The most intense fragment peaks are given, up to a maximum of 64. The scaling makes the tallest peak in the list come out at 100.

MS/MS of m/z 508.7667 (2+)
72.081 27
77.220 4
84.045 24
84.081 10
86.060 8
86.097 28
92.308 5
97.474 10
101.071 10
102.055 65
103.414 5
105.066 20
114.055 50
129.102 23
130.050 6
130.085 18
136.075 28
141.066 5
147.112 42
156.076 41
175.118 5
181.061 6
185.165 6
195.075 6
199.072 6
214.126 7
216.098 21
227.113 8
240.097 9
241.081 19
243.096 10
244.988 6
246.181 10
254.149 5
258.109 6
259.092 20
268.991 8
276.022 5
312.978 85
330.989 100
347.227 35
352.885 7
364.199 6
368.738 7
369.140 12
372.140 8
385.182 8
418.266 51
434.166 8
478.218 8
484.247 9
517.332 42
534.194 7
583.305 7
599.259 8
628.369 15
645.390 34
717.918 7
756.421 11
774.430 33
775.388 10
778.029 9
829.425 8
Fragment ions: 72.081 is immonium V, 84.045 is immonium E-H2O, 84.081 is immonium K-NH3, 86.060 is a1, 101.071 is immonium Q, 102.055 is immonium E, 114.055 is b1, 129.102 is y1-H2O, 130.085 is y1-NH3, 147.112 is y1, 243.096 is b2, 246.181 is y2, 347.227 is y3, 372.140 is b3, 418.266 is y4, 517.332 is y5, 599.259 is b5, 628.369 is y6-NH3, 645.390 is y6, 756.421 is y7-H2O, 774.430 is y7
Assignment: [Acetyl]-AEEQVATVK
P(correct): 99%
Next best: none
PTMs: acetylation on the N-terminus | Mass error: +0.3 ppm | Share of listed intensity explained: 47% | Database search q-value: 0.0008 | Order taken from the database: none

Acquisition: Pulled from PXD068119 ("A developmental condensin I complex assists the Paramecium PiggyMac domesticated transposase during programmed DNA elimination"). The sample originates from Paramecium tetraurelia. Protein cleavage by trypsin. The spectra were recorded on timsTOF Pro 2.